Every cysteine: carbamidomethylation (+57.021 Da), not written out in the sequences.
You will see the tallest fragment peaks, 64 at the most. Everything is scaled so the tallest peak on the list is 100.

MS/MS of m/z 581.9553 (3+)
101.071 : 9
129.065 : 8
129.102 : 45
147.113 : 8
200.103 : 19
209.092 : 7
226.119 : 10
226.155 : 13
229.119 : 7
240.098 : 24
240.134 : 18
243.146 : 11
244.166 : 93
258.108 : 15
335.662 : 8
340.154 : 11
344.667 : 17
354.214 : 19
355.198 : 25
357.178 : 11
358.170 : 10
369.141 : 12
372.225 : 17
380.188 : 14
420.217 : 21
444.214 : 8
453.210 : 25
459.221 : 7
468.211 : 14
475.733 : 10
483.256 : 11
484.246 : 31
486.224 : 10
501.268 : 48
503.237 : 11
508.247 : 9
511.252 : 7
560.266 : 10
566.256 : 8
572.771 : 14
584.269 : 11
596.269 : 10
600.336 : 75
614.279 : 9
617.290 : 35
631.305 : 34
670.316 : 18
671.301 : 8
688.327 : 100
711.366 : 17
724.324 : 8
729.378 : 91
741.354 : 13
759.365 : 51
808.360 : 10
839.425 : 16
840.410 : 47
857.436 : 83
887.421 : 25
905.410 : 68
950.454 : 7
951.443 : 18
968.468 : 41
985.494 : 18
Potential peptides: {"NKDTTGAAQQEVEQPK": "confident"}
Theoretical neutral mass: 1742.8435 Da
Explained intensity: 78%
Precursor neutral mass: 1742.844 Da
Order not shown by the fragments: N1-K2
Assigned peaks:
b7	688.327
y2	244.166
y6	729.378
y7	857.436
y5	600.336
b8	759.365
y4	501.268
y7-17	840.410
y1-18	129.102
y8-17	968.468
b6	617.290
b9	887.421
y3-17	355.198
internal QE-18	240.098
y7-18^2	420.217
internal AQ	200.103
y3-18	354.214
b7-18	670.316
y8	985.494
b7^2	344.667
y3	372.225
y6-18	711.366
y7-18	839.425
internal QE	258.108
b8^2	380.188
b11^2	572.771
b8-18	741.354
y2-18	226.155
y4-18	483.256
internal QEV	357.178
b2	243.146
b3	358.170
internal QEVE	486.224
b5	560.266
b2-17	226.119
b10^2	508.247
immonium Q	101.071
b7-18^2	335.662
internal GA	129.065
b7-17	671.301
y1	147.113
b9^2	444.214
b4	459.221
internal EV	229.119

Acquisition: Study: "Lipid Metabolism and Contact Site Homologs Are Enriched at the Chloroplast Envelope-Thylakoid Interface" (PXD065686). The sample analysed here came from Lathyrus oleraceus. The sample: material: chloroplast membrane fraction; extract: sucrose gradient membrane fraction, in-gel tryptic digest. Proteins were subjected to digestion with trypsin. The instrument was Orbitrap Eclipse.